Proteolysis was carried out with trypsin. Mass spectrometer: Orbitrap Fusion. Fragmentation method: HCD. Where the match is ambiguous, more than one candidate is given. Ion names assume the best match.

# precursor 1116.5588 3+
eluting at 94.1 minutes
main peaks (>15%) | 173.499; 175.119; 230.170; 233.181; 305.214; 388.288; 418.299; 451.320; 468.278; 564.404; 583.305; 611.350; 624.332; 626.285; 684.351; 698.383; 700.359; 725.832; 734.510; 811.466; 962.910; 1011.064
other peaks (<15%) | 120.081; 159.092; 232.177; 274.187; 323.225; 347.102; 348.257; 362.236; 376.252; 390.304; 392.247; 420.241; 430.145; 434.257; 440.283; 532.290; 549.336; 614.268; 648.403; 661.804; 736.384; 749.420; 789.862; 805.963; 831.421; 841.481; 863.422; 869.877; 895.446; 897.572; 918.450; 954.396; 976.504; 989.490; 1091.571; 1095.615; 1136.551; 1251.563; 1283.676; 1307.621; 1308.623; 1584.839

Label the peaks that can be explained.
W immonium at 159.092; cleaved tag at 305.214; int(C(+57.02)DA) at 347.102; b1 at 434.257; y1 at 451.320; y2 at 564.404; b7++ at 626.285; b8++ at 661.804; b3 at 700.359; b9++ at 725.832; y4 at 734.510; b10++ at 789.862; b4 at 863.422; b11++ at 869.877; y5 at 897.572; b13-NH3++ at 954.396; b13++ at 962.910; b5 at 976.504; b7 at 1251.563

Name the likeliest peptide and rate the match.
(+304.21)-EEHYLC(+57.02)DAQQC(+57.02)ADVIWQYGLLK(+304.21), 99%

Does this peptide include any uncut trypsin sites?
The peptide contains none.